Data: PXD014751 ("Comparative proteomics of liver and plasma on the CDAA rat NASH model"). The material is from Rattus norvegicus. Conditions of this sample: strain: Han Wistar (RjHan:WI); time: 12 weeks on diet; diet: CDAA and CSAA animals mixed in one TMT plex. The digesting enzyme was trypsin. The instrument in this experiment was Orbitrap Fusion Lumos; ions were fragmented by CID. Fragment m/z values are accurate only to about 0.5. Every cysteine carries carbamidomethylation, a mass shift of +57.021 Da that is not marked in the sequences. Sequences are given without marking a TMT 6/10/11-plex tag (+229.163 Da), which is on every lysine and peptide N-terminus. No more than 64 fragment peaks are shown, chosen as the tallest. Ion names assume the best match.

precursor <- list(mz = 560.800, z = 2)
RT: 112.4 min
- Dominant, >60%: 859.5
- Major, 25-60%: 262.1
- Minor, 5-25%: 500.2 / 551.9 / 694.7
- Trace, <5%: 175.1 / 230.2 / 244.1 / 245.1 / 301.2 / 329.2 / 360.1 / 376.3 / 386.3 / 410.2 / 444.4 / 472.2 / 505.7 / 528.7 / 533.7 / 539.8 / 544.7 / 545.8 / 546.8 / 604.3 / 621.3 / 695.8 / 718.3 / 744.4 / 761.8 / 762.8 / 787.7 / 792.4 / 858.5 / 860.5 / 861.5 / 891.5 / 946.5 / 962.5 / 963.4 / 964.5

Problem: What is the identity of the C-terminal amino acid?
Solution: R (arginine).

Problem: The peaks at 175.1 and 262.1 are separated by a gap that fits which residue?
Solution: Spacing 87.0 -> serine (S), residue mass 87.0.

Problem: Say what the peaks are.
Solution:
ion	m/z
y1 +R	175.1
y2 +S	262.1
y5 +PFD	621.3
y7 +GN	792.4
b1 +V	329.2
b3 +GN	500.2
b5 +PF	744.4
b6 +D	859.5
b7 +S	946.5
y2-17	245.1
precursor-18^2	551.9
b6 iso1	860.5

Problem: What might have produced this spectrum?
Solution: VGNPFDSR [firm, 99%]

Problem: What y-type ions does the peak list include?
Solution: y1, y2, y5 and y7.